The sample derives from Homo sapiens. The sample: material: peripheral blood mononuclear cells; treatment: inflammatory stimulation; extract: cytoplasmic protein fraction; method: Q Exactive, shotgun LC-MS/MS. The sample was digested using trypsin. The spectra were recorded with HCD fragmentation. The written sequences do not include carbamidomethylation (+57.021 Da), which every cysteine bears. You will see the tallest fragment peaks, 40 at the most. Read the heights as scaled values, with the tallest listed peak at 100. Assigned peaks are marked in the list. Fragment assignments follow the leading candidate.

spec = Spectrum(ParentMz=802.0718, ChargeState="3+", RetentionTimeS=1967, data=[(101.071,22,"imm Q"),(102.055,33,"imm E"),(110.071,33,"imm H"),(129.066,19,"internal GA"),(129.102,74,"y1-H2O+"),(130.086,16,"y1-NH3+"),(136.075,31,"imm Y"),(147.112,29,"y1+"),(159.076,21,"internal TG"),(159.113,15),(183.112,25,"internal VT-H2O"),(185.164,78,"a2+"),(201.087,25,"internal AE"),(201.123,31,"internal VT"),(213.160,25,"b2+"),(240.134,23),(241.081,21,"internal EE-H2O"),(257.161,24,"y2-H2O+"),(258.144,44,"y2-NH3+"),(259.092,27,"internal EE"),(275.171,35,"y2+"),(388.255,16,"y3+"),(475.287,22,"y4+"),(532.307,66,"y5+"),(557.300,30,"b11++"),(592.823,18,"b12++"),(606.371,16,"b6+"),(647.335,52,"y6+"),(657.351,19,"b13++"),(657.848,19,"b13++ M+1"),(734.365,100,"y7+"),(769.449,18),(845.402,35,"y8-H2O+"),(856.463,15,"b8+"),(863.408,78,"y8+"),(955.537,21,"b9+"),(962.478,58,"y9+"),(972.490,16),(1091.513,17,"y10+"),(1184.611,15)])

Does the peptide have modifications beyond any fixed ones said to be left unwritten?
The answer is yes: deamidation on N18.

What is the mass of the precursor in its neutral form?
2403.194 Da. Working: subtract the proton mass 1.00728 from the m/z, then multiply by 3.

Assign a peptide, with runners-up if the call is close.
LVKGHAYSVTGAEEVESN[Deamidated]GSLQK (confidence 99%)

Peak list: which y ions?
y1, y2, y3, y4, y5, y6, y7, y8, y9 and y10.

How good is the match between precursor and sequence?
The calculated m/z equals 802.0712; accordingly, the error equals +0.7 ppm.